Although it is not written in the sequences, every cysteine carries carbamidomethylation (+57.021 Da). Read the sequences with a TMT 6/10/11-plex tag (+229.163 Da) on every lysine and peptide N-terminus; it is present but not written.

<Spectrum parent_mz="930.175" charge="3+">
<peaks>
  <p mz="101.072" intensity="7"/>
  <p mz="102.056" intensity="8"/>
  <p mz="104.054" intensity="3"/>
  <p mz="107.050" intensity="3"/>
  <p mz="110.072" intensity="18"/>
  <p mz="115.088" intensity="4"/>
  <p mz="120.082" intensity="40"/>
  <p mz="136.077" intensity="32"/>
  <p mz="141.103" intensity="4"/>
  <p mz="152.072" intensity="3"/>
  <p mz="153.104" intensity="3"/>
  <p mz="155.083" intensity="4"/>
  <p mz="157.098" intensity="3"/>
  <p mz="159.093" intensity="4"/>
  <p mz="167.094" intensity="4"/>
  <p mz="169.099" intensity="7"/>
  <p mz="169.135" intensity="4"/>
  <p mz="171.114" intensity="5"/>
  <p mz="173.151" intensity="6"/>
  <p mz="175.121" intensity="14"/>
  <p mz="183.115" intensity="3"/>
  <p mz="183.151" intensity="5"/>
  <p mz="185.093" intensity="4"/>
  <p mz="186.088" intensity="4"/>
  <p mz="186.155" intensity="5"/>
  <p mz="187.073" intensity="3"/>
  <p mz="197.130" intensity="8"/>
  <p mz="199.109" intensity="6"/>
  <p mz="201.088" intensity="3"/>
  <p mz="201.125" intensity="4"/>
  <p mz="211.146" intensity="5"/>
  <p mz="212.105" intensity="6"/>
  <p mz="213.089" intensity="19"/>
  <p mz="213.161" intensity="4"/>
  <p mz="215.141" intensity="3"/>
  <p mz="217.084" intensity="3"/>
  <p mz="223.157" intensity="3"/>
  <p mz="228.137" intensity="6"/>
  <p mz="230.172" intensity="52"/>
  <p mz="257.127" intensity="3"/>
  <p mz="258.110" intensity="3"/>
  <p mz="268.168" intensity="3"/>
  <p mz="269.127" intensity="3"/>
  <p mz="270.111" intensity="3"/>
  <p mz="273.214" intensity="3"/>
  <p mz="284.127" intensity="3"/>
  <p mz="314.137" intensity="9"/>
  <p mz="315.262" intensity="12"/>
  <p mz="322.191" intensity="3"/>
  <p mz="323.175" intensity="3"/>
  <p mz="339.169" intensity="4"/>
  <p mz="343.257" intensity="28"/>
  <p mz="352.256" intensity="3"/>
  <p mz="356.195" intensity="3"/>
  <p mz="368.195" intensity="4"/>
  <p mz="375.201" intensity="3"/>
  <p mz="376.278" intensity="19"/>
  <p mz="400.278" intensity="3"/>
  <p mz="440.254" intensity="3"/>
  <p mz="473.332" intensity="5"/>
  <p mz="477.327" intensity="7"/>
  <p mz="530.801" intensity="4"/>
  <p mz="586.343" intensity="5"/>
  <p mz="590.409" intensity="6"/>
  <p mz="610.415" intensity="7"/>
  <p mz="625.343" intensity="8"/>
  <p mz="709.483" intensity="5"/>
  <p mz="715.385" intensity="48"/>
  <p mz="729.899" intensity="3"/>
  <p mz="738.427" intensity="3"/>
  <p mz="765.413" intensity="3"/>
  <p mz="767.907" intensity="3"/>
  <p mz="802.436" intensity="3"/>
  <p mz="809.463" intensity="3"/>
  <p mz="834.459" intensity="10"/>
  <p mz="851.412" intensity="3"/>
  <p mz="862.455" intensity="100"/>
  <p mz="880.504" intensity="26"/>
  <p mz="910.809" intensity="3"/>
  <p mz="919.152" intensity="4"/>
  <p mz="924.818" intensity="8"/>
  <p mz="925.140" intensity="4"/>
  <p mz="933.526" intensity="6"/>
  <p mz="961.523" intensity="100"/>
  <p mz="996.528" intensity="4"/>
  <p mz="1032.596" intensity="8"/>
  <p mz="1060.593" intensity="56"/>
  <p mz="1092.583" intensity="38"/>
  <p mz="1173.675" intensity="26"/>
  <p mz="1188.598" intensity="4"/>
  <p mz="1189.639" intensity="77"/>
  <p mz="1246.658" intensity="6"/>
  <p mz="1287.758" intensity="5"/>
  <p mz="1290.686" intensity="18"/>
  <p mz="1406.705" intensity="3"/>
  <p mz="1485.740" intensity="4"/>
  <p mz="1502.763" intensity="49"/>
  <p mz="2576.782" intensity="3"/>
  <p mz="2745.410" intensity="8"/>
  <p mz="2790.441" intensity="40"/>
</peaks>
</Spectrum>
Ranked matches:
1) LGGEEFVVLLPDTPPDAALHLAER: confident, 99%
Modifications: only the fixed ones
Chemical formula: C124[13C]4H203N30[15N]O38
Calculated monoisotopic mass: 2787.5010 Da
Share of listed intensity explained: 72%
Bond coverage: 18 of 23
Protein match: diguanylate cyclase (H16_A0406, Q0KEL5)
Residues: 299-322
Taxon: Cupriavidus necator
Measured neutral mass: 2787.503 Da
Residues the ladder does not order: G3-E4, P11-D12, P15-D16, H20-L21, A22-E23
Peak assignments: {"961.523": "b7", "862.455": "b6", "1189.639": "y11", "1060.593": "b8", "230.172": "tag ion", "1502.763": "y14", "715.385": "b5", "120.082": "imm F", "1092.583": "y10", "343.257": "b1", "880.504": "y8", "1173.675": "b9", "213.089": "internal PD", "1290.686": "y12", "110.072": "imm H", "175.121": "y1", "315.262": "a1", "834.459": "a6", "314.137": "internal PDT", "625.343": "y5", "102.056": "imm E", "1032.596": "a8", "933.526": "a7", "199.109": "internal TP", "183.151": "internal LP-CO", "586.343": "b4", "171.114": "internal TP-CO", "211.146": "internal LP", "185.093": "internal PD-CO", "1485.740": "y14-NH3", "213.161": "internal VL", "400.278": "b2", "258.110": "internal DAA", "201.088": "internal AE", "809.463": "y7", "217.084": "internal DT", "738.427": "y6", "375.201": "y3", "284.127": "internal PDA", "322.191": "internal ALH", "187.073": "internal GE"}

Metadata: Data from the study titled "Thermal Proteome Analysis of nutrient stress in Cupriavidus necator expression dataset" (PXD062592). Taxon: Cupriavidus necator H16. The sample: strain: H16; material: cells. The proteins had been digested by trypsin. Instrument: Q Exactive. The peak lists were processed by MaxQuant, which moves fragments of known charge to their 1+ m/z.